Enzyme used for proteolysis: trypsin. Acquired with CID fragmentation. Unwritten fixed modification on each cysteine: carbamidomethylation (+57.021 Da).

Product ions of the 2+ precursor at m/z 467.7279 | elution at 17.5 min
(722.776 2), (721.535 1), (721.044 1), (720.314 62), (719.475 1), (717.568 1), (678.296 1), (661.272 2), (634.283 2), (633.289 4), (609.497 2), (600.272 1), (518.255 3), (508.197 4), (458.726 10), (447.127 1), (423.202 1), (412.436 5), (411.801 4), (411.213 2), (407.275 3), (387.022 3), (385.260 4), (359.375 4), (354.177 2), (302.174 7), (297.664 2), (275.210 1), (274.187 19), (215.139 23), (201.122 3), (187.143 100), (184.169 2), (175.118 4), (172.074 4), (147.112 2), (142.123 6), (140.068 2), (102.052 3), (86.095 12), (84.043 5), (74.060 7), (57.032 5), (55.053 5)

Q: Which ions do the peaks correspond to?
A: 175.118 = y1, 274.187 = y2, 518.255 = y4, 633.289 = y5, 720.314 = y6, 215.139 = b2, 302.174 = b3, 661.272 = b6, 74.060 = a1, 187.143 = a2, 458.726 = precursor-H2O^2+, 201.122 = internal-IS, 84.043 = imm(E-H2O), 86.095 = imm(L/I)

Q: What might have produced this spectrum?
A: TISDEDVR (confident)

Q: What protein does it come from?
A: Enoyl-CoA hydratase (maoC, I3R9Z0), residues 98 to 105; number of other genes with the same peptide: 1.

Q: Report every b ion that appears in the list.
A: b2, b3 and b6.

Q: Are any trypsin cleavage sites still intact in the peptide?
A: Zero missed sites.

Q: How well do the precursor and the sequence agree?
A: The m/z should be 467.7274 in theory, so the error is +1.0 ppm.